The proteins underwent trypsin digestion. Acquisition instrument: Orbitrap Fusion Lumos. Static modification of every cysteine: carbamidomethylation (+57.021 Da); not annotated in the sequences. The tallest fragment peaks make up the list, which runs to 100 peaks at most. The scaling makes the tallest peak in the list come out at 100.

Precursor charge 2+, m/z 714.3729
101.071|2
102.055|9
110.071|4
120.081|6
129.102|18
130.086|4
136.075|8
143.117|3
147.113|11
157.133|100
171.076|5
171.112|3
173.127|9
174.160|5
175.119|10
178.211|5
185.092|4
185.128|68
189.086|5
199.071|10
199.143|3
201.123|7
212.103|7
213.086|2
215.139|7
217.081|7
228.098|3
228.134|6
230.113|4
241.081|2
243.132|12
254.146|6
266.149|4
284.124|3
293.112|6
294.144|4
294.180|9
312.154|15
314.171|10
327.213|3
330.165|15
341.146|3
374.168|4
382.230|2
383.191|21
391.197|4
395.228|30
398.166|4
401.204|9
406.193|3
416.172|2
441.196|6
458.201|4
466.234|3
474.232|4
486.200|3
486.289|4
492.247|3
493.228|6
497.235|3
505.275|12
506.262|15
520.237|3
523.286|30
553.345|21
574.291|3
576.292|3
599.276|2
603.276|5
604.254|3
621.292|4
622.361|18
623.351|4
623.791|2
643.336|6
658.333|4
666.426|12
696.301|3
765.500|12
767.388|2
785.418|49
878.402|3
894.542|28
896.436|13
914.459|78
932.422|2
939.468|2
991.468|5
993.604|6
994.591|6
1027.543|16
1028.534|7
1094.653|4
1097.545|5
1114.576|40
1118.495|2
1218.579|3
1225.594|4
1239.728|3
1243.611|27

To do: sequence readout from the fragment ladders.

Since the precursor at m/z 714.3729 has charge 2+, its neutral mass is 1426.731 Da.

Beginning at water plus a proton (19.018), read the y ions from the C-terminus:
y1 147.113: +128.095 = K
y2 294.180: +147.067 = F
y3 395.228: +101.048 = T
y4 523.286: +128.058 = Q
y6 785.418: +262.132 = a gap consistent with V + Y
y7 914.459: +129.041 = E
y8 1027.543: +113.084 = L/I
y9 1114.576: +87.033 = S
y10 1243.611: +129.035 = E
Last y -> MH+ (whole peptide): 184.13 = a gap consistent with A + L/I

Beginning at a proton (1.007), read the b ions from the N-terminus:
b2 185.128: +184.121 = a gap consistent with A + L/I
b3 314.171: +129.043 = E
b4 401.204: +87.033 = S

Reading, N- to C-terminus: [gap 184.121]ESLE[gap 262.132]QTFK (unresolved stretches are given as masses). L = Leu or Ile.

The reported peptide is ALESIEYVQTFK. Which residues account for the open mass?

AL weighs 184.121, for the gap of 184.121.
YV weighs 262.132, for the gap of 262.132.
Calculated mass 1426.734 Da; observed 1426.731 Da.

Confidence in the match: secure, 99%
Annotated peaks:
101.07 → imm(Q)
102.06 → imm(E)
120.08 → imm(F)
129.10 → y_1-H2O
130.09 → y_1-NH3
136.08 → imm(Y)
147.11 → y_1
157.13 → a_2
173.13 → SI-CO internal
185.13 → b_2
189.09 → ES-CO internal
199.07 → ES-H2O internal
201.12 → SI internal
212.10 → QT-H2O internal
215.14 → LE-CO internal
217.08 → ES internal
228.13 → VQ internal
230.11 → QT internal
243.13 → LE internal
293.11 → EY internal
294.18 → y_2
312.15 → LES-H2O internal
314.17 → b_3
330.17 → LES internal
383.19 → b_4-H2O
391.20 → YVQ internal
395.23 → y_3
401.20 → b_4
406.19 → IEY internal
492.25 → YVQT internal
493.23 → SIEY internal
505.28 → y_4-H2O
506.26 → y_4-NH3
520.24 → EYVQ internal
523.29 → y_4
785.42 → y_6
914.46 → y_7
1027.54 → y_8
1097.55 → y_9-NH3
1114.58 → y_9
1243.61 → y_10